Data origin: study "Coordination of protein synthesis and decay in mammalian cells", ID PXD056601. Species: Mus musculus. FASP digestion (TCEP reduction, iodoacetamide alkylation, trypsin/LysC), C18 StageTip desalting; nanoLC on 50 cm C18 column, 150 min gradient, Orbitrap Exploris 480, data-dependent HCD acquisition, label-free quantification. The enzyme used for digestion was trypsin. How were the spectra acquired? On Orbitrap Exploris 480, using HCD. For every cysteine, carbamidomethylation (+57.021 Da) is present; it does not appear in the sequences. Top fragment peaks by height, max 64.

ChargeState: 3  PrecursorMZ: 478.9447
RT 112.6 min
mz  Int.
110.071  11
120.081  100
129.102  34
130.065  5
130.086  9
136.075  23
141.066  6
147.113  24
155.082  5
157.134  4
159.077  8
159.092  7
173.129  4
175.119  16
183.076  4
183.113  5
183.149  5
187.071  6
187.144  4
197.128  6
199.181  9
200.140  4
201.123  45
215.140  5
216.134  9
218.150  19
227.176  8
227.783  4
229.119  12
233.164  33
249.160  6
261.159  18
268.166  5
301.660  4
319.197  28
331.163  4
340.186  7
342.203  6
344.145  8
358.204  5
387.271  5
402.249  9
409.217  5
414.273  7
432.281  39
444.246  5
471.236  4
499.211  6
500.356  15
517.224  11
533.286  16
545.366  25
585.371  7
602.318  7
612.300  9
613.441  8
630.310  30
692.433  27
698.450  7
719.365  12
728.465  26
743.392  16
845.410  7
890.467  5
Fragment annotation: 147.113 is y1, 218.150 is y2, 319.197 is y3, 432.281 is y4, 545.366 is y5, 692.433 is y6, 187.071 is b2, 517.224 is b5, 630.310 is b6, 743.392 is b7, 890.467 is b8, 129.102 is y1-18, 130.086 is y1-17, 200.140 is y2-18, 201.123 is y2-17, 414.273 is y4-18, 499.211 is b5-18, 612.300 is b6-18, 159.077 is a2, 602.318 is a6, 187.144 is int LT-28, 197.128 is int LT-18, 199.181 is int LL-28, 215.140 is int LT, 216.134 is int SK, 227.176 is int LL, 233.164 is int LF-28, 261.159 is int LF, 331.163 is int SKD, 342.203 is int DLL, 444.246 is int SKDL, 120.081 is imm. F
Best hit: GESKDLLFILTAK - very high
Monoisotopic mass: 1433.8130 Da; Cleavages seen: 9 of 12; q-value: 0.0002; Organism: Mus musculus; Residues whose order the peaks leave open: G1-E2, S3-D5
Likely interfering peptide: DIDILIVR, charge 2, m/z 478.79; its peaks: 175.119 is y1, 229.119 is b2, 344.145 is b3, 387.271 is y3, 500.356 is y4, 613.441 is y5, 728.465 is y6